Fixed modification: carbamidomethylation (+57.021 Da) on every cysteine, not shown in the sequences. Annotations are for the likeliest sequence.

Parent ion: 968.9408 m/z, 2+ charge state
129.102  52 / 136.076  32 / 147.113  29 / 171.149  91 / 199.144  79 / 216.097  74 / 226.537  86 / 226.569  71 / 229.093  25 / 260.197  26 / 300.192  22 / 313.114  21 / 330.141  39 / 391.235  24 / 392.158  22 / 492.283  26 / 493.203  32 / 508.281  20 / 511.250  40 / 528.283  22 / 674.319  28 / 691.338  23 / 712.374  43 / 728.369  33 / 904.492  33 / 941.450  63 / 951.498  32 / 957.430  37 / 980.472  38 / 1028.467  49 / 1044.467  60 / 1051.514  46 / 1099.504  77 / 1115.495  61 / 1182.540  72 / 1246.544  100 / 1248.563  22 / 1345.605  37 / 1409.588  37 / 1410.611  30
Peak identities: 147.113 y1 +K | 260.197 y2 +L | 391.235 y3 +M | 492.283 y4 +T | 712.374 y6 +GY | 941.450 y9 +GGD | 1028.467 y10 +S | 1099.504 y11 +A | 1246.544 y12 +M[Oxidation] | 1409.588 y13 +Y | 199.144 b2 +VV | 300.192 b3 +T | 528.283 b5 +NN | 691.338 b6 +Y | 129.102 y1-H2O | 1182.540 y12-CH4SO | 1345.605 y13-CH4SO | 511.250 b5-NH3 | 674.319 b6-NH3 | 171.149 a2 | 216.097 int(TN) | 229.093 int(NN) | 330.141 int(TNN) | 392.158 int(NNY) | 493.203 int(TNNY) | 136.076 immonium Y
Match: VVTNNYM[Oxidation]ASGGDGYTMLK
Est. probability: 0.70
Alternatives: VVTNNYMASGGDGYTM[Oxidation]LK (confidence 0.30)
The site of the modification is ambiguous.
Protein match: 5'-nucleotidase/2',3'-cyclic phosphodiesterase-like hydrolase (Ferpe_0915, H9UBY3)
Location: 452-469
Species: Fervidobacterium pennivorans

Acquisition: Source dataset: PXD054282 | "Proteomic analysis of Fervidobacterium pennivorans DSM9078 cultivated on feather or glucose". Derived from Fervidobacterium pennivorans DSM 9078. Recorded for this sample: strain: DSM 9078; genome: CP003260. Proteins were digested with trypsin. Note that the instrument was Orbitrap Exploris 480.